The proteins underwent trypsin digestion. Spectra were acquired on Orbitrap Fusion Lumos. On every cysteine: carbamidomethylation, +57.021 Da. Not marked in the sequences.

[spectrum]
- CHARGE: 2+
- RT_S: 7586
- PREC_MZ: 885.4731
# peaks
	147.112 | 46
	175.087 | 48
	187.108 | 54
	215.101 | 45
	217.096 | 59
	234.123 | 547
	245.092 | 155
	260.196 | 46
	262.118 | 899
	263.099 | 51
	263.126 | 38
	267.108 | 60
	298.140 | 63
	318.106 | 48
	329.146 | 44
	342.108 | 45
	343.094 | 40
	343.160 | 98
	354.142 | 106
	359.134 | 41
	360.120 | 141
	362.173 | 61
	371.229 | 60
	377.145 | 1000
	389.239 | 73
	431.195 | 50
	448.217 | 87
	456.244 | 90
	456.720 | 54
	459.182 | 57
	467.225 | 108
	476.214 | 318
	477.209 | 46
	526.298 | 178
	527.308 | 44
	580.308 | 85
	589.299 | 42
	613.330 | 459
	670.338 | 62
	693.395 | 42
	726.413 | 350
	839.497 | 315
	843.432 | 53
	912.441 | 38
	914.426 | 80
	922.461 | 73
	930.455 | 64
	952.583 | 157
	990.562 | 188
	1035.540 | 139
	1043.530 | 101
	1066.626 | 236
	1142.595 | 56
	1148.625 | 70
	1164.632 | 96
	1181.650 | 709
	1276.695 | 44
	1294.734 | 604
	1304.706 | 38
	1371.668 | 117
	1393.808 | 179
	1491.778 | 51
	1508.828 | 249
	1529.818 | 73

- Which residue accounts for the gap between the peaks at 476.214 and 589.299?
  Difference 113.085, in line with leucine or isoleucine (L/I) (residue mass 113.084).

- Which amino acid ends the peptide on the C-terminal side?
  Residue: lysine (K).

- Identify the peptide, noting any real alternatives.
  NFDVIDNLIISHELK (prob. 0.99)

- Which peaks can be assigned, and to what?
  147.11,y1
260.20,y2
389.24,y3
526.30,y4
613.33,y5
726.41,y6
839.50,y7
952.58,y8
1066.63,y9
1181.65,y10
1294.73,y11
1393.81,y12
1508.83,y13
262.12,b2
377.15,b3
476.21,b4
589.30,b5
371.23,y3-H2O
1164.63,y10-NH3
245.09,b2-NH3
359.13,b3-H2O
360.12,b3-NH3
459.18,b4-NH3
914.43,b8-NH3
234.12,a2
448.22,a4
187.11,DV-CO internal
215.10,DV internal
267.11,HE internal
343.16,IDN internal
354.14,SHE internal
362.17,FDV internal
456.24,IDNL internal
467.23,ISHE internal

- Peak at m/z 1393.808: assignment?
  Assignment for m/z 1393.808: y12, i.e. the last 12 residues (VIDNLIISHELK), charge 1+.

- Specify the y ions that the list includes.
  y1, y2, y3, y4, y5, y6, y7, y8, y9, y10, y11, y12 and y13.

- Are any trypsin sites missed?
  The peptide contains none.